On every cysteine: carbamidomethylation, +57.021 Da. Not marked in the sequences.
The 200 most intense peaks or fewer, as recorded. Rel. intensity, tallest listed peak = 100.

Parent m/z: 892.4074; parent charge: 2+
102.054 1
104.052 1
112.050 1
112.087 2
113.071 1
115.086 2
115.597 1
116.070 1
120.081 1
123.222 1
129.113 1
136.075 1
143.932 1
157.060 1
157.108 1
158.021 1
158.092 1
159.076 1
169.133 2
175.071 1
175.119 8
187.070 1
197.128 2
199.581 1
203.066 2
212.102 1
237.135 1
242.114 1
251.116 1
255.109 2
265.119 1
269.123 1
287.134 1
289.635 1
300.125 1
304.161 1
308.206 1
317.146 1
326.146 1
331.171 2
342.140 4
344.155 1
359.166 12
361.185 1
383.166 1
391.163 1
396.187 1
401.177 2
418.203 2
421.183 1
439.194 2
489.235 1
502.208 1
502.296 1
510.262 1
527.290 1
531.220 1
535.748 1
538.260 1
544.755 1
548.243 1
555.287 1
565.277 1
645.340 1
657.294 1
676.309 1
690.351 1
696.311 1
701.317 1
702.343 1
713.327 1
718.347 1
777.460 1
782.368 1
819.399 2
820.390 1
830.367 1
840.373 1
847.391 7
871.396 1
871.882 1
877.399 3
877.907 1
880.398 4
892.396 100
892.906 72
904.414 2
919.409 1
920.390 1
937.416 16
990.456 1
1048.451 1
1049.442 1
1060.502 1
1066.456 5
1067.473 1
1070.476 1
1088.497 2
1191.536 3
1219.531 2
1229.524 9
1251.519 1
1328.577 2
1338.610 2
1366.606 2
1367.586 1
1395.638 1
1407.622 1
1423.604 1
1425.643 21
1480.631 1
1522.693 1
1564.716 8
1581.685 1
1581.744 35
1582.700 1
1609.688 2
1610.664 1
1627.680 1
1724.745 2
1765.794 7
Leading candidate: SDRPVYEGPSMFGGER (99%)
Modifications: none
Formula: C76H114N22O26S
Intensity explained: 47%
Bond coverage: 12 of 15
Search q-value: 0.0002
Observed mass: 1782.800 Da
Residues the ladder does not order: S1-D2, P4-V5, P9-S10
Annotated peaks: 175.119 is y1+ | 304.161 is y2+ | 361.185 is y3+ | 418.203 is y4+ | 565.277 is y5+ | 696.311 is y6+ | 880.398 is y8+ | 937.416 is y9+ | 1066.456 is y10+ | 1229.524 is y11+ | 1425.643 is y13+ | 713.327 is y13++ | 1581.744 is y14+ | 203.066 is b2+ | 359.166 is b3+ | 555.287 is b5+ | 718.347 is b6+ | 847.391 is b7+ | 904.414 is b8+ | 1088.497 is b10+ | 544.755 is b10++ | 1219.531 is b11+ | 1366.606 is b12+ | 1609.688 is b15+ | 157.108 is y1-H2O+ | 158.092 is y1-NH3+ | 287.134 is y2-NH3+ | 344.155 is y3-NH3+ | 401.177 is y4-NH3+ | 548.243 is y5-NH3+ | 919.409 is y9-H2O+ | 920.390 is y9-NH3+ | 1048.451 is y10-H2O+ | 1049.442 is y10-NH3+ | 1407.622 is y13-H2O+ | 1564.716 is y14-NH3+ | 782.368 is y14-H2O++ | 840.373 is y15-NH3++ | 342.140 is b3-NH3+ | 439.194 is b4-NH3+ | 538.260 is b5-NH3+ | 701.317 is b6-NH3+ | 830.367 is b7-NH3+ | 1070.476 is b10-H2O+ | 535.748 is b10-H2O++ | 175.071 is a2+ | 331.171 is a3+ | 527.290 is a5+ | 690.351 is a6+ | 819.399 is a7+ | 1060.502 is a10+ | 1191.536 is a11+ | 1338.610 is a12+ | 159.076 is internal-EG-CO | 169.133 is internal-PV-CO | 187.070 is internal-EG | 197.128 is internal-PV | 242.114 is internal-GPS | 391.163 is internal-FGGE | 489.235 is internal-PVYE | 102.054 is imm. E | 104.052 is imm. M | 112.087 is imm. R-NH3 | 120.081 is imm. F | 129.113 is imm. R | 136.075 is imm. Y

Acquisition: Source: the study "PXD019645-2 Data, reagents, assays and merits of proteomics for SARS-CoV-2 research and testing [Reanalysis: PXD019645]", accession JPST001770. Digestion: trypsin. The instrument was Orbitrap Fusion Lumos.